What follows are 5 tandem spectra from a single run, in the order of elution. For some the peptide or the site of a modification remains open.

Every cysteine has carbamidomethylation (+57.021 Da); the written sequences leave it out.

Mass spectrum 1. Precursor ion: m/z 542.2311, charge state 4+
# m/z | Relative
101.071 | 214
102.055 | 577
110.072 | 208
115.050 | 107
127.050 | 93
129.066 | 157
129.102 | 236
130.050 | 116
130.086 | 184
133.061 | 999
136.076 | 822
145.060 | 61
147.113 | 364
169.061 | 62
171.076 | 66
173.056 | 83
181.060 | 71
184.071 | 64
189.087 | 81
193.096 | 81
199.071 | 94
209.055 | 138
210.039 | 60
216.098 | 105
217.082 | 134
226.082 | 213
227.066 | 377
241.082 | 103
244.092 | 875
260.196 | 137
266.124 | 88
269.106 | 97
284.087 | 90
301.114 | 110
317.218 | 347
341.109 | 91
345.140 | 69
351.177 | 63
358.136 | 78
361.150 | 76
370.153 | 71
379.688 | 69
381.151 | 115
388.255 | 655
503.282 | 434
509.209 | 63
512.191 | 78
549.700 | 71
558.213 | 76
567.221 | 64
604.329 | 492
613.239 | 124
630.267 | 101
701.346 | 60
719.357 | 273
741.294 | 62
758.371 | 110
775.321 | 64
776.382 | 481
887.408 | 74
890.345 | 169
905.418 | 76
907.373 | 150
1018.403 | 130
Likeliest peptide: DQGGYTMHQDQEGDTDAGLK - 0.98
Molecular formula: C87H132N26O37S; Theoretical neutral mass: 2164.8967 Da; Explained intensity: 80%; Backbone bonds with an ion: 15 of 19; Protein's organism: Homo sapiens; Precursor neutral mass: 2164.895 Da; Order not fixed by the main ion series: D1-Q2, Y5-H8
Interpreted peaks:
101.071,Imm-Q
102.055,Imm-E
110.072,Imm-H
115.050,int. GG
129.066,int. AG
129.102,y1-H2O
130.086,y1-NH3
136.076,Imm-Y
145.060,int. GD-CO
147.113,y1
173.056,int. GD
189.087,int. DT-CO
199.071,int. DT-H2O
216.098,a2
217.082,int. DT
226.082,b2-H2O
227.066,b2-NH3
244.092,b2
260.196,y2
266.124,int. HQ
269.106,int. MH
284.087,b3-NH3
301.114,b3
317.218,y3
341.109,b4-NH3
345.140,int. TDAG
351.177,y7-H2O++
358.136,b4
370.153,int. TMH
379.688,y8-H2O++
381.151,int. HQD
388.255,y4
503.282,y5
509.209,int. HQDQ
512.191,int. MHQD
558.213,b10-H2O++
567.221,b10++
604.329,y6
630.267,y12-NH3++
701.346,y7-H2O
719.357,y7
758.371,y8-H2O
776.382,y8
887.408,y9-H2O
890.345,b8
905.418,y9
1018.403,b9

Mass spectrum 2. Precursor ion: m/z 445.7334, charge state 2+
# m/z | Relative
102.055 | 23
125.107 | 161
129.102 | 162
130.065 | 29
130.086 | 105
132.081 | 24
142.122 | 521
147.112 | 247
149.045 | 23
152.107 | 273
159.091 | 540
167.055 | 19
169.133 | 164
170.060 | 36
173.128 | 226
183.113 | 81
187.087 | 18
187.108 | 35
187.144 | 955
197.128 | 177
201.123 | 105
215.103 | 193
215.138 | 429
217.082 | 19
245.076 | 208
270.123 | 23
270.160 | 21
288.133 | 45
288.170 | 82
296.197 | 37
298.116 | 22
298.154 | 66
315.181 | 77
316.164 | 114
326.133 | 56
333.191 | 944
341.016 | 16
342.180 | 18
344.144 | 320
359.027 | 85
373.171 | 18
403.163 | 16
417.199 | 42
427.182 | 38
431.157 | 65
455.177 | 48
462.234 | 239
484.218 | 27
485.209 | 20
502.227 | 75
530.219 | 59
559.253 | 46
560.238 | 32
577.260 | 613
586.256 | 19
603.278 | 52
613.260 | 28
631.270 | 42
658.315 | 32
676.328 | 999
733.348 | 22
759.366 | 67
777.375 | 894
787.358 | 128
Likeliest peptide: LTVDEWK - 0.99
Molecular formula: C41H63N9O13; Theoretical neutral mass: 889.4545 Da; Explained intensity: 78%; Backbone bonds with an ion: 6 of 6; Protein's organism: Homo sapiens; Precursor neutral mass: 889.452 Da; Order not fixed by the main ion series: none
Interpreted peaks:
102.055,Imm-E
129.102,y1-H2O
130.086,y1-NH3
147.112,y1
159.091,Imm-W
173.128,int. TV-CO
183.113,int. TV-H2O
187.108,int. VD-CO
187.144,a2
197.128,b2-H2O
201.123,int. TV
215.103,int. VD
215.138,b2
217.082,int. DE-CO
245.076,int. DE
296.197,b3-H2O
315.181,y2-H2O
316.164,y2-NH3
326.133,int. VDE-H2O
333.191,y2
344.144,int. VDE
431.157,int. DEW
462.234,y3
559.253,y4-H2O
560.238,y4-NH3
577.260,y4
658.315,y5-H2O
676.328,y5
759.366,y6-H2O
777.375,y6

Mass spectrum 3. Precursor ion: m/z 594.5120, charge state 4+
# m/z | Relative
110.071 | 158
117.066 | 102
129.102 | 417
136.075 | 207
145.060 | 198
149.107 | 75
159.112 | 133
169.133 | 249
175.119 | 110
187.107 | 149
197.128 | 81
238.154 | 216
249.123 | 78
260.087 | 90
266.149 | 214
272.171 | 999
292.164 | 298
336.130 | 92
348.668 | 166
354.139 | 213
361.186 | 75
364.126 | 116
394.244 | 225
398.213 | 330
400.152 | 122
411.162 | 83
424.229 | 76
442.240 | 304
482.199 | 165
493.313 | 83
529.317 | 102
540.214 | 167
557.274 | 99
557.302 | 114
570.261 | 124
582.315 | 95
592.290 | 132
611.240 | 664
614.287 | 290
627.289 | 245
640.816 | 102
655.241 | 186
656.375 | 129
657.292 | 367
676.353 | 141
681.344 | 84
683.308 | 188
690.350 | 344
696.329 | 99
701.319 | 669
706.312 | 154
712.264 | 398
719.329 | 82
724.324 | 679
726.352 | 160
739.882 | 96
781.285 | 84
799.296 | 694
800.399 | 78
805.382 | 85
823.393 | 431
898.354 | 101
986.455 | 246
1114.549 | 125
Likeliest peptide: TDHGAEIVYKS[Phospho]PVVSGDTS[Phospho]PR - 0.80 or TDHGAEIVYKS[Phospho]PVVSGDT[Phospho]SPR - 0.15
These differ only in where the modification sits.
Protein's organism: Homo sapiens; Precursor neutral mass: 2374.019 Da
Interpreted peaks (top candidate):
110.071,Imm-H
117.066,int. SG-CO
136.075,Imm-Y
145.060,int. SG
159.112,int. VS-CO
169.133,int. PV-CO
175.119,y1
187.107,int. VS
197.128,int. PV
260.087,int. SGD
272.171,y2
292.164,int. YK
336.130,b3-H2O
354.139,b3
364.126,int. S[Phospho]PV
400.152,y7++
411.162,b4
442.240,y4-H3PO4
482.199,b5
540.214,y4
592.290,b11-H3PO4++
611.240,b6
614.287,y6-H3PO4
640.816,b12-H3PO4++
655.241,y5
690.350,b13-H3PO4++
696.329,a7
701.319,y7-H3PO4
706.312,b7-H2O
712.264,y6
724.324,b7
739.882,b14-H3PO4++
781.285,y7-H2O
799.296,y7
805.382,b8-H2O
823.393,b8
986.455,b9
1114.549,b10

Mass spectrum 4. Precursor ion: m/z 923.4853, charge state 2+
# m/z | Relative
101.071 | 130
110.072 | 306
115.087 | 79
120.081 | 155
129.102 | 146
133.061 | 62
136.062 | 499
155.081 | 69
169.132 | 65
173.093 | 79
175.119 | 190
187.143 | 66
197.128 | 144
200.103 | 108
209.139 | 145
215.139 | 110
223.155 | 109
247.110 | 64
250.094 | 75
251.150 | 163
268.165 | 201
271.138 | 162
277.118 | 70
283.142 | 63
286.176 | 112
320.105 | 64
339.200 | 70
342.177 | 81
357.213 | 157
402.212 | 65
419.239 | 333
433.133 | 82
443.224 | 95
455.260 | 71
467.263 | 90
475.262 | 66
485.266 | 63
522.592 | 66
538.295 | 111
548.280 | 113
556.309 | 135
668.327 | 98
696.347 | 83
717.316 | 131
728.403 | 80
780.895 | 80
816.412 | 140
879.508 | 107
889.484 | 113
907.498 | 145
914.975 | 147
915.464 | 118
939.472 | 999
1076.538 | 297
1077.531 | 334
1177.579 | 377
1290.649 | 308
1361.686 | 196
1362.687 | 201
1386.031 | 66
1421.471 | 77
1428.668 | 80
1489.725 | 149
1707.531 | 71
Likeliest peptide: LTAAQALTHPFFEPFR - 0.99
Molecular formula: C88H128N22O22; Theoretical neutral mass: 1844.9574 Da; Explained intensity: 66%; Backbone bonds with an ion: 11 of 15; Protein's organism: Homo sapiens; Precursor neutral mass: 1844.956 Da; Order not fixed by the main ion series: L1-T2, P10-F12, P14-F15
Interpreted peaks:
101.071,Imm-Q
110.072,Imm-H
120.081,Imm-F
155.081,int. TA-H2O
173.093,int. TA
175.119,y1
187.143,a2
197.128,b2-H2O
200.103,int. AQ
215.139,b2
268.165,b3-H2O
271.138,int. AAQ
277.118,int. FE
286.176,b3
339.200,b4-H2O
342.177,int. AAQA
357.213,b4
402.212,y3-NH3
419.239,y3
467.263,b5-H2O
485.266,b5
538.295,b6-H2O
548.280,y4
556.309,b6
780.895,y13++
816.412,y14++
879.508,a9
889.484,b9-H2O
907.498,b9
914.975,prec-NH3++
939.472,y7
1076.538,y8
1177.579,y9
1290.649,y10
1361.686,y11
1362.687,y11 iso1

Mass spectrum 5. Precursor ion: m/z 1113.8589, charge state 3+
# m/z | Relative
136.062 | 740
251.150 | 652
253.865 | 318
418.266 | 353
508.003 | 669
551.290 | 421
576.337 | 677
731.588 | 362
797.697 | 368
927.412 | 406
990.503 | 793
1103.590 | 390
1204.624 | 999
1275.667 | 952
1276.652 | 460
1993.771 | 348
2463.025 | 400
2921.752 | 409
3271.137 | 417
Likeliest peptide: HLSNVSSTGSIDM[Oxidation]VDS[Phospho]PQLATLADEVSASLAK - 0.25 or HLSNVSST[Phospho]GSIDM[Oxidation]VDSPQLATLADEVSASLAK - 0.15 or HLSNVSSTGS[Phospho]IDM[Oxidation]VDSPQLATLADEVSASLAK - 0.15 or HLSNVSS[Phospho]TGSIDM[Oxidation]VDSPQLATLADEVSASLAK - 0.15
These differ only in where the modification sits.
Precursor neutral mass: 3338.555 Da
Interpreted peaks (top candidate):
251.150,b2
418.266,y4
551.290,b5
576.337,y6
927.412,b18-H3PO4++
990.503,y10
1103.590,y11
1204.624,y12
1275.667,y13

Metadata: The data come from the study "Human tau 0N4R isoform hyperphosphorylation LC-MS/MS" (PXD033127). The sample analysed here came from Homo sapiens. Conditions of this sample: material: recombinant tau 0N4R protein; genotype: wild type tau; treatment: PKA then SAPK4 phosphorylation. Proteolytic enzyme: trypsin. MS/MS acquired on Q Exactive.